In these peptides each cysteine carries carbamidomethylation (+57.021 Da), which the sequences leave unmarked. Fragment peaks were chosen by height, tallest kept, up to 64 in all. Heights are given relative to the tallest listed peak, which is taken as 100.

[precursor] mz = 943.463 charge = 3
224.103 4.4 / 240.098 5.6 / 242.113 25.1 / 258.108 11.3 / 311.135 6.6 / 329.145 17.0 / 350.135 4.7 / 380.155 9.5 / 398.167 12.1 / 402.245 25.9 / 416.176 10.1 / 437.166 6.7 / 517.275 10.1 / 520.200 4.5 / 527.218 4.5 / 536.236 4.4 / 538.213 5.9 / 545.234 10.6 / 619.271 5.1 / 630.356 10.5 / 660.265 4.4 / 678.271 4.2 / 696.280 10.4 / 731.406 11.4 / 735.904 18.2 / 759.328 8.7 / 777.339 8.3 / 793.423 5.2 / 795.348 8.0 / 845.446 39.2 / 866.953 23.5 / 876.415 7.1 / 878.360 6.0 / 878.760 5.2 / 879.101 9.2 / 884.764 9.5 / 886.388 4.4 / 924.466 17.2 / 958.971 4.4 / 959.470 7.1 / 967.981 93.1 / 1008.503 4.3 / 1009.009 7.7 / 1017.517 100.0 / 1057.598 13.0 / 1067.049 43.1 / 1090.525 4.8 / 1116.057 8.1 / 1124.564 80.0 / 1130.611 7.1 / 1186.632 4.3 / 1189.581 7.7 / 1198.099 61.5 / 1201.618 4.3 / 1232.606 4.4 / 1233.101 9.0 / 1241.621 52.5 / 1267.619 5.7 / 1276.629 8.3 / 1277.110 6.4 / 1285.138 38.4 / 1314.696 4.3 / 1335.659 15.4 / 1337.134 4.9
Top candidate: ASTSSFDVVSDFDRQELVNTLDQVR, very high, 99%
Mods: none
Formula: C120H190N34O45
Monoisotopic mass: 2827.3624 Da
Matched intensity: 86%
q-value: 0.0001
Precursor neutral mass: 2827.367 Da
Residues the ladder does not order: A1-S2, L17-V18, Q23-R25
Annotation:
m/z 1017.52: y17++
m/z 967.98: y16++
m/z 1124.56: y19++
m/z 1198.10: y20++
m/z 1241.62: y21++
m/z 1067.05: y18++
m/z 845.45: y7+
m/z 1285.14: y22++
m/z 402.25: y3+
m/z 242.11: b3-H2O+
m/z 866.95: y14++
m/z 735.90: y12++
m/z 924.47: y15++
m/z 329.15: b4-H2O+
m/z 1335.66: y23++
m/z 1057.60: y9+
m/z 731.41: y6+
m/z 258.11: QE internal
m/z 630.36: y5+
m/z 696.28: b7+
m/z 416.18: b5-H2O+
m/z 517.28: y4+
m/z 1233.10: y21-NH3++
m/z 1276.63: y22-NH3++
m/z 777.34: b8-H2O+
m/z 1116.06: y19-NH3++
m/z 795.35: b8+
m/z 1009.01: y17-NH3++
m/z 1189.58: y20-NH3++
m/z 959.47: y16-NH3++
m/z 876.42: b9-H2O+
m/z 437.17: SSFD internal
m/z 240.10: QE-H2O internal
m/z 793.42: y13++
m/z 350.14: SFD internal
m/z 886.39: b16++
m/z 958.97: y16-H2O++
m/z 1232.61: y21-H2O++
m/z 1186.63: y10+
m/z 1314.70: y11+
m/z 1008.50: y17-H2O++
m/z 678.27: b7-H2O+

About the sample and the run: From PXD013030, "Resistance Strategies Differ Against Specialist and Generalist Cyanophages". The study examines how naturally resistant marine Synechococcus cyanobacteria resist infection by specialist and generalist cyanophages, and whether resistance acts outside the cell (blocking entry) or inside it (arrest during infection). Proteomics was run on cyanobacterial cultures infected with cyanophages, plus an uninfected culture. Proteolysis: trypsin. MS2 spectra: HCD, acquired on Q Exactive.